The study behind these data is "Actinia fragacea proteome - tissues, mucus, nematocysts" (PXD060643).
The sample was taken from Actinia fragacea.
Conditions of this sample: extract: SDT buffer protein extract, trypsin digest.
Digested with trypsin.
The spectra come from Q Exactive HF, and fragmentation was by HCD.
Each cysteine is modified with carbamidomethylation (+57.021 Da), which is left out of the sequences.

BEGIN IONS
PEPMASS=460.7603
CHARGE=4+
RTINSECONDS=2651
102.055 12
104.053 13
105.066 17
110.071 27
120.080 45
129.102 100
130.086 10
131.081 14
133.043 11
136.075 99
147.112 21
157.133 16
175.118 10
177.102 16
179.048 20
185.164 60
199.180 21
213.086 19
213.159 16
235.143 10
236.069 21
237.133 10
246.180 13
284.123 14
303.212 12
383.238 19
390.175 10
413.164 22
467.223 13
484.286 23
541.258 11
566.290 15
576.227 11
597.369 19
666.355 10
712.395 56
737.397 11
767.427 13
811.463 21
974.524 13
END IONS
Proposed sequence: VLLKPDAEYVDLTHVK
Posterior probability: 99%
Error: -1.1 ppm
Protein: Protein phosphatase 1 regulatory subunit 7-like (LOC116304666, A0A6P8IW43)
Position in protein: 24-39
Measured neutral mass: 1839.012 Da
Explained peaks: E immonium (102.055), H immonium (110.071), y1-H2O (129.102), y1-NH3 (130.086), Y immonium (136.075), y1 (147.112), a2 (185.164), internal PD (213.086), b2 (213.159), internal HV (237.133), y2 (246.180), internal PDA (284.123), y3 (383.238), internal PDAE (413.164), internal DLTH (467.223), y4 (484.286), internal PDAEY (576.227), y5 (597.369), y6 (712.395), y7 (811.463), y8 (974.524)